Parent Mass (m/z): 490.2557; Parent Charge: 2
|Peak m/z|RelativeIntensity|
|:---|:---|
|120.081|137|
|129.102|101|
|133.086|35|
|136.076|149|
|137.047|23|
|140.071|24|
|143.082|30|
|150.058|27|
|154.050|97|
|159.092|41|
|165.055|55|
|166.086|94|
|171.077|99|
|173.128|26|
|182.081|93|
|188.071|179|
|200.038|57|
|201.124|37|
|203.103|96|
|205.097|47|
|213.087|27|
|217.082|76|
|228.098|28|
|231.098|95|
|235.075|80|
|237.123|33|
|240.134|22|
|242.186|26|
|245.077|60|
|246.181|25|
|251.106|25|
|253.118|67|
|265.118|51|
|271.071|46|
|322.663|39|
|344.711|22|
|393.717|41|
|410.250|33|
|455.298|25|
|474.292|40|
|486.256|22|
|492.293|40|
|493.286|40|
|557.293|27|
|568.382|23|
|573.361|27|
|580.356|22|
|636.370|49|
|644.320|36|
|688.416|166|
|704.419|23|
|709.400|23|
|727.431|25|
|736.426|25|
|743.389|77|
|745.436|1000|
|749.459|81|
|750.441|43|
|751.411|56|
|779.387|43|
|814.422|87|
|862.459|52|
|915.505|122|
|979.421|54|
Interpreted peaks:
y1+ +F: 166.09
y2+ +A: 237.12
y4+ +RV: 492.29
y6+ +PV: 688.42
y6++: 344.71
y7+ +G: 745.44
b2+ +SM(ox): 235.08
b6+: 644.32
b6++: 322.66
b7+ +V: 743.39
b8+ +A: 814.42
b2-CH4SO+: 171.08
b3-CH4SO+: 228.10
internal GPVR: 410.25
F immonium: 120.08
Rank 1: SM(ox)GPVRVAF
Conf.: 0.99
Modified residues: oxidation on M2; Molecular formula: C43H70N12O12S; Calculated monoisotopic mass: 978.4957 Da; Mass error: +1.2 ppm; Intensity explained: 44%; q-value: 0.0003; From protein: CCN family member 2 (CCN2, P29279); Species: Homo sapiens; Observed mass: 978.497 Da

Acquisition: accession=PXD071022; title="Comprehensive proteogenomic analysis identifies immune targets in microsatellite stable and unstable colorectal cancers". Taxon: Homo sapiens. Sample details: material: primary tumor tissue (large intestine); clinical group: colorectal adenocarcinoma; extract: HLA class I peptides (W6/32 immunoprecipitation). Digestion enzyme: none used. Instrument | Orbitrap Ascend.